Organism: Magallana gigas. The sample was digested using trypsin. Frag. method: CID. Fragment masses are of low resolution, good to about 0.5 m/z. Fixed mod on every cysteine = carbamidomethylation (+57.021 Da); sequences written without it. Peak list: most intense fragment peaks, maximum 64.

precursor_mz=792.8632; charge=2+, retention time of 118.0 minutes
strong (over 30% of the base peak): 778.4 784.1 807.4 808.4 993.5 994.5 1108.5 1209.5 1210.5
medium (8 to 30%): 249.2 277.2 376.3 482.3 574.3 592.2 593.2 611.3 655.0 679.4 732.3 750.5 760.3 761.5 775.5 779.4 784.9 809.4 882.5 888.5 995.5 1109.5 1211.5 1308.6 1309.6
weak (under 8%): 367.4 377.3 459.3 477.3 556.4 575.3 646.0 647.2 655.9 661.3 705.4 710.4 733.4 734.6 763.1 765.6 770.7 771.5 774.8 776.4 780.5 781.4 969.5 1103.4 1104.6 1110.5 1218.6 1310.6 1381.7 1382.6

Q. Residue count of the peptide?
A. Its length is 13 residues.

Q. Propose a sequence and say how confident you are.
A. FEVTDWPVEDYGK
How sure: near certain, 99%
Alternative assignments: none close

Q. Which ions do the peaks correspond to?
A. 367.4: y3 +YGK, 482.3: y4 +D, 611.3: y5 +E, 710.4: y6 +V, 807.4: y7 +P, 993.5: y8 +W, 1108.5: y9 +D, 1209.5: y10 +T, 1308.6: y11 +V, 655.0: y11 2+, 277.2: b2 +FE, 376.3: b3 +V, 477.3: b4 +T, 592.2: b5 +D, 778.4: b6 +W, 1103.4: b9 +PVE, 1218.6: b10 +D, 1381.7: b11 +Y, 646.0: y11-H2O 2+, 459.3: b4-H2O, 574.3: b5-H2O, 760.3: b6-H2O, 249.2: a2, 784.1: precursor-H2O 2+, 377.3: b3 isotope, 779.4: b6 isotope, 808.4: y7 isotope, 994.5: y8 isotope, 1104.6: b9 isotope, 1109.5: y9 isotope, 1210.5: y10 isotope, 1309.6: y11 isotope, 1382.6: b11 isotope